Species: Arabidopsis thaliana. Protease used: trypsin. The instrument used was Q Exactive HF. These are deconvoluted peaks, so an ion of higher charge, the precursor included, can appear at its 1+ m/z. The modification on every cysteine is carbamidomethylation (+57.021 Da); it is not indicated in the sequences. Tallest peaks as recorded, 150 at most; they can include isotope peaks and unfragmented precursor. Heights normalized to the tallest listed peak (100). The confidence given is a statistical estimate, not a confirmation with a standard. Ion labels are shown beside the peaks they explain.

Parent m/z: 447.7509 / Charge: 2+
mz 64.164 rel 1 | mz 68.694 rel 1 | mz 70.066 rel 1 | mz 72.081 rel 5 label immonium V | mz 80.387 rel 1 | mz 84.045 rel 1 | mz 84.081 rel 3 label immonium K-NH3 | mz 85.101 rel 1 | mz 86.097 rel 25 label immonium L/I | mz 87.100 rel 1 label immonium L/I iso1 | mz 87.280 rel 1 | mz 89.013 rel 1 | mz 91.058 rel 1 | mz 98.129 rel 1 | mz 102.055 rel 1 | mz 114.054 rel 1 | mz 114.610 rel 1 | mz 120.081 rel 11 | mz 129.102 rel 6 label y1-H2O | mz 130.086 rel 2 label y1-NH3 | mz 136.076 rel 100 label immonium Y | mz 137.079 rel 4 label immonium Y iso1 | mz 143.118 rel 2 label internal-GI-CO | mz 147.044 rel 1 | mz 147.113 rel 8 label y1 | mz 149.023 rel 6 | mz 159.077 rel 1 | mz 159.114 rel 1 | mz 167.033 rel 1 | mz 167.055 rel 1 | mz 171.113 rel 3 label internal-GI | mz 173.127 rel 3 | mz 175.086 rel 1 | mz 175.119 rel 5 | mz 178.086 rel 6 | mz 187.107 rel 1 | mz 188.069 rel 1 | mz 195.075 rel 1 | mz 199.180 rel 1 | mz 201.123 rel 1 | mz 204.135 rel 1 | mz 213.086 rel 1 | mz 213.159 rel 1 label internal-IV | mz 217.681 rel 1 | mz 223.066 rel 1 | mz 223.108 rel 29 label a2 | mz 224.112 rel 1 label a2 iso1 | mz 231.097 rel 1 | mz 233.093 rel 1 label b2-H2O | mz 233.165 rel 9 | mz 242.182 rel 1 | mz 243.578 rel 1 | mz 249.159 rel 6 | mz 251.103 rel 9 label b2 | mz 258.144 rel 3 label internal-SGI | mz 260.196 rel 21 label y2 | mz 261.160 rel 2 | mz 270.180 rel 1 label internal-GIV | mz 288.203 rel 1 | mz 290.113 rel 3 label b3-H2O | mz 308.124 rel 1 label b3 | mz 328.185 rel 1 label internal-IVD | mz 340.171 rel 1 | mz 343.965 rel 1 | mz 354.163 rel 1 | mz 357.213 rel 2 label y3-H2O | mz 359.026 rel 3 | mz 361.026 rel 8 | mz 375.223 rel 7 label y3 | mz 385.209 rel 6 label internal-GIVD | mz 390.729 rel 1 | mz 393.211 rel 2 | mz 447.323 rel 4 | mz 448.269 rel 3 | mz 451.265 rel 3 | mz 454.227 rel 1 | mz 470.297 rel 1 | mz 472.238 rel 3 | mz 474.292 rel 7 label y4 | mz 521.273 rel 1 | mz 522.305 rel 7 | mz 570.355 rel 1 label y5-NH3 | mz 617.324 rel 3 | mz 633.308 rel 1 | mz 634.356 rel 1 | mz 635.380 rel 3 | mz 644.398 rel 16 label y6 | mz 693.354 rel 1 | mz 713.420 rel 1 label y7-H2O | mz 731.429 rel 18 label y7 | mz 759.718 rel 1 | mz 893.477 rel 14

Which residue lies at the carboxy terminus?
Lysine, symbol K.

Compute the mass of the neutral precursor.
Neutral mass: 893.487 Da; formula: (m/z − 1.00728) × 2.

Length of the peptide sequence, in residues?
Length: 8 residues.

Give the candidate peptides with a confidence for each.
YSGIVDIK
Confidence: confident, 99%

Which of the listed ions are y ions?
y1, y2, y3, y4, y6 and y7.